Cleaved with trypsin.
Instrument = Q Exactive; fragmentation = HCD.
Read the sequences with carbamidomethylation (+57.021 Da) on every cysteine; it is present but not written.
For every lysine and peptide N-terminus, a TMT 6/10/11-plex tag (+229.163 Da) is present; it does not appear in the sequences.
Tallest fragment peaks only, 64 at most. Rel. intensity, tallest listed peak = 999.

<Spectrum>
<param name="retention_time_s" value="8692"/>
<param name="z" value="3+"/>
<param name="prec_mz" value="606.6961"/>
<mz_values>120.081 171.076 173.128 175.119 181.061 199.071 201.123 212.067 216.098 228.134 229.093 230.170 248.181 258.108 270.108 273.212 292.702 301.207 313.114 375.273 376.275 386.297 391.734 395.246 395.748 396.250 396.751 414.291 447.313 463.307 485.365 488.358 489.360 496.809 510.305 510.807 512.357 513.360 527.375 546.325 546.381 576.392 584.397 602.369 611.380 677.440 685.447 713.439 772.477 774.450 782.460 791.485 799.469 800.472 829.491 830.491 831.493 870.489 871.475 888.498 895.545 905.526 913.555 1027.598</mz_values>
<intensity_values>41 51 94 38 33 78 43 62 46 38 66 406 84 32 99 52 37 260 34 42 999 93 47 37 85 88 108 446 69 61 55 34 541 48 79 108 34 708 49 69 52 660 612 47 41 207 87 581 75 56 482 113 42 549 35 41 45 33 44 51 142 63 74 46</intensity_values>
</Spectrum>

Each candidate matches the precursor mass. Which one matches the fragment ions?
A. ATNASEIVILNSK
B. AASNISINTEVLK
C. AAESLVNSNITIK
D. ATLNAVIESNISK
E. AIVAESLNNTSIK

E, AIVAESLNNTSIK. Matched b and y ion counts: 3 for A, 3 for B, 4 for C, 5 for D and 14 for E.

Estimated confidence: very high, 99%
Assignments: 173.13 [internal-SL-CO], 201.12 [internal-SL], 216.10 [internal-NT], 228.13 [internal-LN], 229.09 [internal-NN], 230.17 [cleaved tag], 273.21 [a1], 301.21 [b1], 376.28 [y1], 386.30 [a2], 414.29 [b2], 485.37 [a3], 489.36 [y2], 513.36 [b3], 576.39 [y3], 584.40 [b4], 677.44 [y4], 685.45 [a5], 713.44 [b5], 772.48 [a6], 774.45 [y5-NH3], 782.46 [b6-H2O], 791.49 [y5], 800.47 [b6], 888.50 [y6-NH3], 895.55 [b7-H2O], 905.53 [y6], 913.56 [b7], 1027.60 [b8]